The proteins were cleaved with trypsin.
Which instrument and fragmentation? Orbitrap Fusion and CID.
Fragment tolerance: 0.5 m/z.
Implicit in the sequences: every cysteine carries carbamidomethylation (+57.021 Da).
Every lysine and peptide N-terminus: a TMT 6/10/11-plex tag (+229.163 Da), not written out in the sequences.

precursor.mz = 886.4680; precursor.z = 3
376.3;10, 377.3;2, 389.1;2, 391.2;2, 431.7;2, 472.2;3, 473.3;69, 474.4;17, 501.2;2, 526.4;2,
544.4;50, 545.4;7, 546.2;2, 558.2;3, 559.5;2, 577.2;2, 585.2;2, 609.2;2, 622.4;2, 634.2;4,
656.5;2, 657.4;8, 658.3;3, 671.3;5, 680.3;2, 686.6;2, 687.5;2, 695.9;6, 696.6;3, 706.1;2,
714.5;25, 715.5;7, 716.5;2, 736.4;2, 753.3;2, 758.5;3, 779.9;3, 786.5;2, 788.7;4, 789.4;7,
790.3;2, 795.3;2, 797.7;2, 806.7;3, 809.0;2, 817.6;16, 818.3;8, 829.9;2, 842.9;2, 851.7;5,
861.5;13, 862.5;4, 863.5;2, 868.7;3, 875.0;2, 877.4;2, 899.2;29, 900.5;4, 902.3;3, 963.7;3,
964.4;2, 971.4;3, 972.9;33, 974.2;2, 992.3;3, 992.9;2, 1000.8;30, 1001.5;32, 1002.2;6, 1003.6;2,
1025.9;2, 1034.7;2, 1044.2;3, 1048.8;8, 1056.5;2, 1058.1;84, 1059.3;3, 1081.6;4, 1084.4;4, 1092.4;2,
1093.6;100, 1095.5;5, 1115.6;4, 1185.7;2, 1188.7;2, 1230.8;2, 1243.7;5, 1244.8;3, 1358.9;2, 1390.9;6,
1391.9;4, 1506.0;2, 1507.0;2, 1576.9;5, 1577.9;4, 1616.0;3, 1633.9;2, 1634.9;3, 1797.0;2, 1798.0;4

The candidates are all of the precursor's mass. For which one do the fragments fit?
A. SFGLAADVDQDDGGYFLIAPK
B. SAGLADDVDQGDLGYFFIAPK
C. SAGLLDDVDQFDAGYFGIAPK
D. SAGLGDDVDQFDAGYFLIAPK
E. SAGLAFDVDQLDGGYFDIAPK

Final answer: C, SAGLLDDVDQFDAGYFGIAPK.

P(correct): 99%
Ion assignments: 376.3: y1+ | 377.3: y1+ M+1 | 473.3: y2+ | 474.4: y2+ M+1 | 526.4: y3-H2O+ | 544.4: y3+ | 545.4: y3+ M+1 | 622.4: b10++ | 657.4: y4+ | 658.3: y4+ M+1 | 671.3: b5+ | 695.9: b11++ | 714.5: y5+ | 715.5: y5+ M+1 | 817.6: b14++ | 861.5: y6+ | 862.5: y6+ M+1 | 899.2: b15++ | 972.9: b16++ | 1000.8: b17++ or b8+ | 1081.6: y8+ | 1115.6: b9+ | 1243.7: b10+ | 1244.8: b10+ M+1 | 1390.9: b11+ | 1391.9: b11+ M+1 | 1576.9: b13+ | 1577.9: b13+ M+1